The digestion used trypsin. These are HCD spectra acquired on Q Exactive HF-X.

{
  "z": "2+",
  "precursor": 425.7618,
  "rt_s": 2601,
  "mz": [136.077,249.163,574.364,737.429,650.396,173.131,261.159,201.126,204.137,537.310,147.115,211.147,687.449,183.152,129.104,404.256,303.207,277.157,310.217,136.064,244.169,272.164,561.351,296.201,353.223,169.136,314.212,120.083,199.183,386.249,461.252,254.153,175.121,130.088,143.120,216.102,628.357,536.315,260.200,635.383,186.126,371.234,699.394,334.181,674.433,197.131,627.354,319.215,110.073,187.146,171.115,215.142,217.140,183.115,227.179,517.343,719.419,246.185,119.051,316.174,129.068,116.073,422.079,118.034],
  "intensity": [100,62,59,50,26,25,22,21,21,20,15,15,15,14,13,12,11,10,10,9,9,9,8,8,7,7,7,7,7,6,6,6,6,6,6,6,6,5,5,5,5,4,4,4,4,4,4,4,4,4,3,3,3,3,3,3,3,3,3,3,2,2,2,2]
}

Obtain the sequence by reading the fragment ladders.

Given a precursor m/z of 425.7618 and a charge of 2+, the neutral mass equals 849.509 Da.

The y series goes from the C-terminus, and its starting value is water plus a proton (19.018):
y1 147.115: +128.097 = K
y2 204.137: +57.022 = G
y3 303.207: +99.070 = V
y4 404.256: +101.049 = T
y5 517.343: +113.087 = L/I
y6 574.364: +57.021 = G
y7 687.449: +113.085 = L/I
Interval from the last y ion to the full peptide (MH+): 163.07 = Y

In the b series, reading runs from the N-terminus and begins at a proton (1.007):
b2 277.157: +276.150 = a gap that fits L/I + Y (order open)
b3 334.181: +57.024 = G

The matching peptide is YLGITVGK; 849.496 Da is its calculated mass. Note that the steps do not separate L from I.

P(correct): 99%
Annotation: y1-H2O (129.104) | y1-NH3 (130.088) | Imm-Y (136.077) | internal LG-CO (143.120) | y1 (147.115) | internal LG (171.115) | y2-H2O (186.126) | internal IT-CO (187.146) | internal IT-H2O (197.131) | y2 (204.137) | internal IT (215.142) | a2 (249.163) | internal GIT-H2O (254.153) | internal GIT (272.164) | b2 (277.157) | y3 (303.207) | b3 (334.181) | internal GITV (371.234) | y4-H2O (386.249) | y4 (404.256) | y5 (517.343) | y6 (574.364) | y7 (687.449)
Probably co-isolated: ISLIYGGK, charge 2, m/z 425.76; its peaks: b2 (201.126) | y3 (261.159) | b3 (314.212) | y5 (537.310) | y6 (650.396) | y7 (737.429)